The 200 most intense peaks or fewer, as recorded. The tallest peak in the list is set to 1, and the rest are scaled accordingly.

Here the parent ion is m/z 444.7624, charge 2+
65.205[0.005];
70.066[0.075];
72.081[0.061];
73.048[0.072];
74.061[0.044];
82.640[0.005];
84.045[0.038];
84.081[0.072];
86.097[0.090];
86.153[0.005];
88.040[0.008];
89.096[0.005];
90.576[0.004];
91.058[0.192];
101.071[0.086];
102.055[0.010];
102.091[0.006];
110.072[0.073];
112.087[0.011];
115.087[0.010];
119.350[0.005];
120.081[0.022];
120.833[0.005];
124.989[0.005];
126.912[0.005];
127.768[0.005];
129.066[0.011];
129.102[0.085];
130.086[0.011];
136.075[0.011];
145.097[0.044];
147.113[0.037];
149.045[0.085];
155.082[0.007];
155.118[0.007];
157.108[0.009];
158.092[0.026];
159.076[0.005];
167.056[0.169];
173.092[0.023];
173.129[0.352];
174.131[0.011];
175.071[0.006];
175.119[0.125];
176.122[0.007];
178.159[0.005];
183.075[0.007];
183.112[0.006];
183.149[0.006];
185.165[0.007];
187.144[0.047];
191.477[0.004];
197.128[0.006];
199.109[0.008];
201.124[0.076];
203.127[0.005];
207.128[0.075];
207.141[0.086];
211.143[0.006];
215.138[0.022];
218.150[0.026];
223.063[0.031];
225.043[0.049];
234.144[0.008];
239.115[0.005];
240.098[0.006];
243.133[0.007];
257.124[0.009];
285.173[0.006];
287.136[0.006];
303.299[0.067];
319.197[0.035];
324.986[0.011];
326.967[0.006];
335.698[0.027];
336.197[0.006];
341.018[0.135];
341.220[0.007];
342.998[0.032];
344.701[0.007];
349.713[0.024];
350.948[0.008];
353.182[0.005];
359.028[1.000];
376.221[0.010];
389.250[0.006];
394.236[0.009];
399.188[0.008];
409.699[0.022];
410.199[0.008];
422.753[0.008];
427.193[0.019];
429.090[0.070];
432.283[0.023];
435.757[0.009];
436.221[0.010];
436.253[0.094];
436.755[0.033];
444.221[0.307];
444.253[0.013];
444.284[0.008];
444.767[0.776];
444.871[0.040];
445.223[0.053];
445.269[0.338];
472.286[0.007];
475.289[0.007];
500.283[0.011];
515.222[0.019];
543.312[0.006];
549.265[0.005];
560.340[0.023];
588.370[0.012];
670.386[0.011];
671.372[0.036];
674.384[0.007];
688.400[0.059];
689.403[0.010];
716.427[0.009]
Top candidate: TVQQLTAK
Conf.: 0.99
PTMs: none | Theoretical neutral mass: 887.5076 Da | Mass error: +2.9 ppm | Bond coverage: 7 of 7 | Protein match: DNA topoisomerase 2-binding protein 1 (Topbp1, Q6ZQF0) | Protein's organism: Mus musculus | Measured neutral mass: 887.510 Da | Order not fixed by the main ion series: none
Peak identities: y1 = 147.11, y2 = 218.15, y3 = 319.20, y4 = 432.28, y5 = 560.34, y6 = 688.40, y6 2+ = 344.70, y7 2+ = 394.24, b2 = 201.12, b6 = 671.37, y1-H2O = 129.10, y1-NH3 = 130.09, y5-NH3 = 543.31, y6-H2O = 670.39, y6-H2O 2+ = 335.70, b2-H2O = 183.11, a1 = 74.06, a2 = 173.13, parent-H2O 2+ = 435.76, V immonium = 72.08, Q-NH3 immonium = 84.05, K-NH3 immonium = 84.08, L/I immonium = 86.10, Q immonium = 101.07, a2 M+1 = 174.13, y6-H2O 2+ M+1 = 336.20, y6 M+1 = 689.40

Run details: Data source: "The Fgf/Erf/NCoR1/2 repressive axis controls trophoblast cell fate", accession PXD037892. The sample was obtained from Mus musculus. Enzyme used for proteolysis: trypsin. Which fragmentation method? HCD.